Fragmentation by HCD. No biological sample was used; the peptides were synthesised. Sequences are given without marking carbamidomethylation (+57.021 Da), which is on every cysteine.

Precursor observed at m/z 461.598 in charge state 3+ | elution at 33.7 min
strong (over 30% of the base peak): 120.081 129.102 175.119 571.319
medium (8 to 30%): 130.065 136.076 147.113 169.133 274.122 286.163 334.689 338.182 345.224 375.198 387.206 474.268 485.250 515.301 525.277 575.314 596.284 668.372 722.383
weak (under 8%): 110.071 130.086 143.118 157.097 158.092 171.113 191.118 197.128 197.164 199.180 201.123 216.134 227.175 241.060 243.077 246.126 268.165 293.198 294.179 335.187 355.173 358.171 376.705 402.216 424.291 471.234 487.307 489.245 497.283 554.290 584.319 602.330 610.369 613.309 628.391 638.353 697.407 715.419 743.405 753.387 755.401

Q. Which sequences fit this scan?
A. KCLLLSPPVAER (confident, 99%)

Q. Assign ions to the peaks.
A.
| m/z | ion |
|---|---|
| 143.12 | internal VA-CO |
| 158.09 | y1-NH3 |
| 169.13 | internal PV-CO |
| 171.11 | internal VA |
| 175.12 | y1 |
| 197.13 | internal PV |
| 199.18 | internal LL-CO |
| 201.12 | internal LS |
| 227.18 | internal LL |
| 246.13 | internal CL-CO |
| 268.17 | internal PVA |
| 274.12 | internal CL |
| 286.16 | y5++ |
| 294.18 | internal PPV |
| 334.69 | y6++ |
| 358.17 | y3-NH3 |
| 375.20 | y3 |
| 387.21 | internal CLL |
| 402.22 | b3 |
| 474.27 | y4 |
| 487.31 | a4 |
| 515.30 | b4 |
| 554.29 | y5-NH3 |
| 571.32 | y5 |
| 610.37 | b5-H2O |
| 628.39 | b5 |
| 668.37 | y6 |
| 697.41 | b6-H2O |
| 715.42 | b6 |
| 755.40 | y7 |

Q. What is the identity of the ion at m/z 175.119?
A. Ion y1 is the peak at m/z 175.119: the last residue (R), charge 1+.

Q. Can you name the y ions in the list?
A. y1, y3, y4, y5, y6 and y7.

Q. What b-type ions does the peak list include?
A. b3, b4, b5 and b6.